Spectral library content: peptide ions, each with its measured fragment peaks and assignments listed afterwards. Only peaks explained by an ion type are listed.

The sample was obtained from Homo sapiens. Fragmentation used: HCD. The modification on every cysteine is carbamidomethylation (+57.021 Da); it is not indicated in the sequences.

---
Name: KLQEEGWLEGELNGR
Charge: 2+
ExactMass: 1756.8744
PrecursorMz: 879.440
Mz: [101.071, 101.108, 159.091, 175.119, 224.175, 230.114, 232.140, 242.148, 242.185, 258.107, 346.183, 352.233, 353.221, 370.243, 371.192, 387.151, 459.265, 481.276, 499.286, 588.310, 600.333, 611.307, 628.329, 645.329, 749.850, 755.368, 756.361, 774.373, 870.435, 870.930, 871.431, 887.456, 984.515, 1073.536, 1113.547, 1130.557, 1170.571, 1259.599, 1388.639, 1499.682, 1516.699, 1629.779, 1630.791]
rel_int: [11, 16, 24, 28, 15, 9, 21, 21, 27, 24, 23, 21, 11, 25, 10, 12, 37, 9, 12, 12, 10, 11, 20, 93, 27, 10, 12, 73, 23, 33, 46, 78, 16, 34, 14, 100, 12, 57, 58, 19, 36, 24, 26]
assignment: ["imm. Q", "a1", "imm. W", "y1", "b2-18", "internal QE-28", "y2", "internal LQ", "b2", "internal QE", "y3", "b3-18", "b3-17", "b3", "internal LQE", "internal QEE", "y4", "b4-18", "b4", "y5", "a5", "b5-17", "b5", "y6", "y13-18(2+)", "b13-17(2+)", "y7-18", "y7", "precursor-18(2+)", "precursor-17(2+)", "b7", "y8", "b8", "y9", "b9", "y10", "b10", "y11", "y12", "y13-17", "y13", "y14", "y14 M+1"]
Estimated confidence: 0.99

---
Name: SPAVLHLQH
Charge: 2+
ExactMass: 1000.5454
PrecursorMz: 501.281
Mz: [110.071, 141.102, 156.076, 157.097, 169.097, 185.092, 223.155, 238.118, 242.148, 251.150, 256.129, 266.124, 267.109, 267.645, 268.165, 284.135, 324.183, 327.202, 350.217, 355.197, 364.233, 373.718, 379.208, 381.248, 397.220, 409.238, 421.256, 440.288, 449.249, 457.763, 463.302, 468.284, 492.294, 518.308, 534.280, 577.345, 605.343, 631.392, 647.361, 718.421, 746.430, 817.466, 846.484, 914.523]
rel_int: [56, 12, 100, 86, 26, 67, 7, 12, 4, 24, 92, 14, 23, 4, 15, 21, 6, 18, 11, 25, 12, 6, 16, 6, 31, 10, 18, 5, 6, 70, 7, 7, 17, 9, 53, 5, 12, 9, 62, 10, 40, 67, 10, 5]
assignment: ["imm. H", "internal PA-28", "y1", "a2", "internal PA", "b2", "internal LH-28", "b3-18", "internal LQ", "internal LH", "b3", "y2-18", "y2-17", "y4(2+)", "internal PAV", "y2", "y5(2+)", "a4", "internal VLH", "b4", "internal LHL", "y6(2+)", "y3-18", "internal PAVL", "y3", "y7(2+)", "internal AVLH", "a5", "y8-17(2+)", "y8(2+)", "internal VLHL", "b5", "internal LHLQ", "internal PAVLH", "y4", "a6", "b6", "internal PAVLHL", "y5", "b7", "y6", "y7", "b8", "y8"]
Estimated confidence: 0.99

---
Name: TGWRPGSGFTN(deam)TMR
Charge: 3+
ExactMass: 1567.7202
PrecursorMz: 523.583
Mz: [249.123, 289.133, 306.161, 312.144, 343.188, 391.188, 407.207, 483.246, 484.231, 501.254, 504.230, 505.209, 517.910, 534.741, 604.279, 605.278, 612.793, 623.282, 655.337, 696.829, 697.327, 705.833, 714.364, 724.348, 725.338, 734.344, 742.366, 770.349, 781.374, 799.384, 827.369, 918.464, 946.453, 1050.476, 1068.472]
rel_int: [4, 4, 11, 5, 3, 3, 76, 4, 4, 18, 3, 5, 9, 3, 4, 12, 20, 99, 4, 12, 12, 90, 3, 3, 27, 100, 3, 12, 12, 71, 12, 16, 26, 4, 26]
assignment: ["internal FT", "y2-17", "y2", "y5(2+)", "internal WR", "b8-18(2+)", "y3", "b4-18", "b4-17", "b4", "y4-18", "y4-17", "precursor-17(3+)", "y10(2+)", "y11-17(2+)", "y5-18", "y11(2+)", "y5", "b6", "y12-18(2+)", "y12-17(2+)", "y12(2+)", "a7", "b7-18", "b7-17", "y13(2+)", "b7", "y6", "b8-18", "b8", "y7", "a9", "b9", "y10-18", "y10"]
Estimated confidence: 0.99

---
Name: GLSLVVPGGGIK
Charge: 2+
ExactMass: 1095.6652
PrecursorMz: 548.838
Mz: [129.102, 130.086, 143.117, 147.112, 171.112, 173.128, 185.164, 201.122, 213.158, 240.134, 258.144, 269.123, 300.190, 317.217, 353.218, 371.226, 374.238, 382.208, 431.259, 442.300, 452.282, 470.294, 528.313, 627.381, 726.449, 839.533]
rel_int: [11, 10, 46, 13, 29, 22, 7, 22, 8, 22, 21, 11, 11, 2, 11, 4, 5, 15, 6, 3, 5, 5, 100, 44, 32, 6]
assignment: ["y1-18", "y1-17", "a2", "y1", "b2", "internal LS-28", "internal LV-28", "internal LS", "internal LV", "b3-18", "b3", "internal PGGG", "y3-17", "y3", "b4-18", "b4", "y4", "internal PGGGI", "y5", "a5", "b5-18", "b5", "y6", "y7", "y8", "y9"]
Estimated confidence: 0.99

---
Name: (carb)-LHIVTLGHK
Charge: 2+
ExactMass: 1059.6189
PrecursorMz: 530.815
Mz: [110.071, 129.102, 143.117, 167.092, 171.112, 173.128, 183.112, 185.164, 187.143, 195.087, 201.122, 213.159, 215.139, 266.160, 284.168, 294.155, 296.195, 314.205, 341.190, 407.238, 454.273, 506.306, 555.321, 589.345, 607.352, 654.387, 749.462, 767.473, 777.456, 904.524]
rel_int: [7, 12, 6, 100, 3, 5, 3, 1, 2, 5, 2, 4, 4, 62, 5, 34, 3, 5, 18, 10, 9, 7, 12, 9, 6, 5, 2, 29, 4, 2]
assignment: ["imm. H", "a1", "internal LG-28", "internal GH-28", "internal LG", "internal VT-28", "internal VT-18", "internal IV-28", "internal TL-28", "internal GH", "internal VT", "internal IV", "internal TL", "a2", "y2", "b2", "internal IVT-18", "internal IVT", "y3", "b3", "y4", "b4", "y5", "b5-18", "b5", "y6", "y7-18", "y7", "b7", "y8"]
Estimated confidence: 0.99